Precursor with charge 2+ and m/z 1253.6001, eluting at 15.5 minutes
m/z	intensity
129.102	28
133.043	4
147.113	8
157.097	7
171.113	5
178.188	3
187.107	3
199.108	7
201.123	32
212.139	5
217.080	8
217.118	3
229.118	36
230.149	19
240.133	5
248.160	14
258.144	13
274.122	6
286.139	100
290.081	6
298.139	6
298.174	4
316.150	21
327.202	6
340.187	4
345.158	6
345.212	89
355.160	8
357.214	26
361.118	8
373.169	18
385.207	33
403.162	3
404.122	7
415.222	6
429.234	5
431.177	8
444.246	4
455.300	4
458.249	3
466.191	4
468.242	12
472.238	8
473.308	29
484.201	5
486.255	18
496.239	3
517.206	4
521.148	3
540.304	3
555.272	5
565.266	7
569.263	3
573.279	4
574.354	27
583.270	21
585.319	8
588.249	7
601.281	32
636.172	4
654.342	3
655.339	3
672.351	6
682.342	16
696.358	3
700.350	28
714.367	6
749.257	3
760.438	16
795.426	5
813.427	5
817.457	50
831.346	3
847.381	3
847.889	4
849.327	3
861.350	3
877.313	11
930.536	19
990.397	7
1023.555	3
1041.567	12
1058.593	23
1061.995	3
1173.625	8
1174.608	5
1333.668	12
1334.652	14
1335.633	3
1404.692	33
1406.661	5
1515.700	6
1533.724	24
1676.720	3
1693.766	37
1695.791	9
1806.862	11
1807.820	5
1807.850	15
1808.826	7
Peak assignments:
y1 +K 147.113
y2 +T 248.160
y3 +P 345.212
y4 +K 473.308
y5 +T 574.354
y6 +W 760.438
y7 +G 817.457
y8 +L 930.536
y9 +Q 1058.593
y10 +D 1173.625
y12 +AC[Carbamidomethyl] 1404.692
y13 +E 1533.724
y14 +C[Carbamidomethyl] 1693.766
y14++ 847.381
y15 +L 1806.862
b2 +DL 229.118
b3 +G 286.139
b4 +V 385.207
b5 +T 486.255
b6 +D 601.281
b7 +V 700.350
b8 +L 813.427
y1-H2O 129.102
y2-H2O 230.149
y3-H2O 327.202
y4-H2O 455.300
y9-NH3 1041.567
b5-H2O 468.242
b6-H2O 583.270
b7-H2O 682.342
b8-H2O 795.426
a2 201.123
a3 258.144
a4 357.214
a7 672.351
internal-GV 157.097
internal-LG 171.113
internal-PT 199.108
internal-TD 217.080
internal-LC[Carbamidomethyl] 274.122
internal-C[Carbamidomethyl]E 290.081
internal-VTD-H2O 298.139
internal-VTD 316.150
internal-GWT 345.158
internal-C[Carbamidomethyl]EA 361.118
internal-GVTD 373.169
internal-LC[Carbamidomethyl]E 403.162
internal-C[Carbamidomethyl]DQ 404.122
internal-TDVL 429.234
internal-C[Carbamidomethyl]DQL 517.206
internal-C[Carbamidomethyl]EAC[Carbamidomethyl] 521.148
imm(C(cam)) 133.043
y14++ iso1 847.889
y15 iso1 1807.850
Candidate sequences:
- DLGVTDVLC[Carbamidomethyl]EAC[Carbamidomethyl]DQLGWTKPTK - 99%
Calculated mass: 2505.1880 Da
Explained intensity: 81%
Cleavages seen: 19 of 21
Order not shown by the fragments: D1-L2, A11-C12

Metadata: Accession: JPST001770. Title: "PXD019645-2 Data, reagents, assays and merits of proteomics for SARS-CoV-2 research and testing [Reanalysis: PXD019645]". Proteins were proteolysed with trypsin. MS instrument: Orbitrap Fusion Lumos.